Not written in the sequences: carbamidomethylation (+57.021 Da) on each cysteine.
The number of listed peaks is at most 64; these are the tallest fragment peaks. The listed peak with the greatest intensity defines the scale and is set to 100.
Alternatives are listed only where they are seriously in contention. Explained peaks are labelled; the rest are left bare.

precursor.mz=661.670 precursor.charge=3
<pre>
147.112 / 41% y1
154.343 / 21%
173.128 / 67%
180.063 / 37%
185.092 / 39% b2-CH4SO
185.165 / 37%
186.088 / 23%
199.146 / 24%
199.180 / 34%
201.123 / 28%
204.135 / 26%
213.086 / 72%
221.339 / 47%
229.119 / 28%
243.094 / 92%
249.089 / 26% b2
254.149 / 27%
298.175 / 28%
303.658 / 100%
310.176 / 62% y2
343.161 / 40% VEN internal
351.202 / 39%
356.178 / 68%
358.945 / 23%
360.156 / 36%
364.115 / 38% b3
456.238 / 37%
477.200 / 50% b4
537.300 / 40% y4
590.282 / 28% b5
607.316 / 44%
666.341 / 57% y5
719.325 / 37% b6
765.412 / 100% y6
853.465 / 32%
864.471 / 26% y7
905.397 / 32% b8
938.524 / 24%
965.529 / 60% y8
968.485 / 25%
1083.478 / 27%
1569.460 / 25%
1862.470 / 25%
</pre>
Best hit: M(ox)TDLLEEGITVVENIYK
How sure: 99%
Intensity explained: 38%
Bond coverage: 13 of 16
Source protein: Syntaxin-binding protein 3 (STXBP3, O00186)
Location: 51-67
Residues the ladder does not order: M1-T2, E7-G8, N14-I15

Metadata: The study covers Caenorhabditis elegans and Homo sapiens. Protein cleavage by trypsin. Fragmentation was carried out by HCD, with Q Exactive HF as the instrument.